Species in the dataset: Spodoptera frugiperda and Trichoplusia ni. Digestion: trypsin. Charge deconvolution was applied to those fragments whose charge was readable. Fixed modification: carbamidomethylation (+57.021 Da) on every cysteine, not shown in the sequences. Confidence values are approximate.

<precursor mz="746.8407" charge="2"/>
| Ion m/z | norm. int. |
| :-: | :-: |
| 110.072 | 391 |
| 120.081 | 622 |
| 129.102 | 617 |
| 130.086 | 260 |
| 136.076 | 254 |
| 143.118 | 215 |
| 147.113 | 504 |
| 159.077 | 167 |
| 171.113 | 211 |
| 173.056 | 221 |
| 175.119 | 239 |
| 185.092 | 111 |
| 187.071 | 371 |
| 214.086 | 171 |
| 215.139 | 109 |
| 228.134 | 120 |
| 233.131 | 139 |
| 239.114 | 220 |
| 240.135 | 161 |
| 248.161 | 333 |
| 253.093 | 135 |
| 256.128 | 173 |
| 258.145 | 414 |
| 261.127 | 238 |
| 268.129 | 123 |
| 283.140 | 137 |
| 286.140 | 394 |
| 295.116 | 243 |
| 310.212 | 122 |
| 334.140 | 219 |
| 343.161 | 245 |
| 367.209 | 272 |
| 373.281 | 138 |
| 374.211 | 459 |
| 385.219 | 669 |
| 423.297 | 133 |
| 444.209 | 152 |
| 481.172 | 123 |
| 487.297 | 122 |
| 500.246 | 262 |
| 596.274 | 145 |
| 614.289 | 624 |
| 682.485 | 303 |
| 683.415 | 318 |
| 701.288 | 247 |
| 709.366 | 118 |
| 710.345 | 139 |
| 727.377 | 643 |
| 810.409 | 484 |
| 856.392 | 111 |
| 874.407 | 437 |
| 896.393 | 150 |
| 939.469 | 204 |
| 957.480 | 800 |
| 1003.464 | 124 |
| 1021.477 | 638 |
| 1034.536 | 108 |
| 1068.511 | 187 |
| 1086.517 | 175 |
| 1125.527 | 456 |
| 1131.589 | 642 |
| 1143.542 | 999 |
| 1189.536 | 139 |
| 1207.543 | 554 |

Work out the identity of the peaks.
y(1) +K = 147.113, y(2) +T = 248.161, y(3) +H = 385.219, y(4) +D = 500.246, y(5) +N = 614.289, y(6) +I = 727.377, y(7) +M[+15.9949] = 874.407, y(8) +F = 1021.477, y(10) +GE = 1207.543, b(2) +DG = 173.056, b(3) +I = 286.140, b(4) +G = 343.161, y(1)-H2O = 129.102, y(1)-NH3 = 130.086, y(3)-H2O = 367.209, y(5)-H2O = 596.274, y(6)-H2O = 709.366, y(6)-NH3 = 710.345, y(7)-CH4SO = 810.409, y(7)-H2O = 856.392, y(8)-CH4SO = 957.480, y(8)-H2O = 1003.464, y(9)-CH4SO = 1086.517, y(10)-CH4SO = 1143.542, y(10)-H2O = 1189.536, b(3)-H2O = 268.129, a(3) = 258.145, internal GI-CO = 143.118, internal GE-CO = 159.077, internal GI = 171.113, internal GE = 187.071, internal IN = 228.134, internal M[+15.9949]I-CO = 233.131, internal HT = 239.114, internal DH = 253.093, internal M[+15.9949]I = 261.127, internal GEF = 334.140, internal GEFM[+15.9949] = 481.172, immonium H = 110.072, immonium F = 120.081

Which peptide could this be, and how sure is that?
#1 DGIGEFM[+15.9949]INDHTK 0.99

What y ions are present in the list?
y1, y2, y3, y4, y5, y6, y7, y8 and y10.

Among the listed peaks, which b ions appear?
b2, b3 and b4.

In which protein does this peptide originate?
SFRICE_011237 (SFRICE_011237, A0A2H1WT96, Spodoptera frugiperda), residues 571 to 583.

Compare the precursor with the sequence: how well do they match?
The calculated m/z is 746.8405, so the error is +0.3 ppm.